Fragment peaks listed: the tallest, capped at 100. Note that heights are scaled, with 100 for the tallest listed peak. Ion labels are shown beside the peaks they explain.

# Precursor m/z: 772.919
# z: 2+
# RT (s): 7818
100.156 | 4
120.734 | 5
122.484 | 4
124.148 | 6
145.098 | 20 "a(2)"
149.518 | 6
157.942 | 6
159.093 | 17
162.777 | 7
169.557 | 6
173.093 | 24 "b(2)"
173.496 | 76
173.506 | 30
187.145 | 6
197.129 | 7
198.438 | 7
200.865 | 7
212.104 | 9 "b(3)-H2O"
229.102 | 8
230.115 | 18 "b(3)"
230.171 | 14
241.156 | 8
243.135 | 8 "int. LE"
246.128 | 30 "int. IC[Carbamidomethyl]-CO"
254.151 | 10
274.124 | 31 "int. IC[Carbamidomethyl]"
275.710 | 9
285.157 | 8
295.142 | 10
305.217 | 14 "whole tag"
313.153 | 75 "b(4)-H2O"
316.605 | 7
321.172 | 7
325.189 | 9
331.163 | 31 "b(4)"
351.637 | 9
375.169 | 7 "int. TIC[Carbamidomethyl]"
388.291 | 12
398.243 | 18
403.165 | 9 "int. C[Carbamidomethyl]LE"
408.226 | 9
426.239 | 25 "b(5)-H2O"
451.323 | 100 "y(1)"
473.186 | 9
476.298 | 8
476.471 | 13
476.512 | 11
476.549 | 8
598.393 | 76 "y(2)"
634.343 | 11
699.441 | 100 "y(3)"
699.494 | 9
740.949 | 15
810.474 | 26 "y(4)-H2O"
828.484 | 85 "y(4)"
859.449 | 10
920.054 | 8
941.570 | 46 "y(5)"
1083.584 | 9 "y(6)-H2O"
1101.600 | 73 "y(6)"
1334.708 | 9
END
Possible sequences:
  TAGTIC[Carbamidomethyl]LETFK[TMTpro], 0.99
Modified residues: carbamidomethylation on C6 and a TMTpro tag on K11; Calculated mass: 1543.8241 Da; Explained intensity: 65%; Bonds covered: 9 of 10; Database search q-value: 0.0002

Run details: organism=Mus musculus. Cleaved with trypsin. The mass spectrometer used was Orbitrap Fusion, with HCD as the fragmentation method.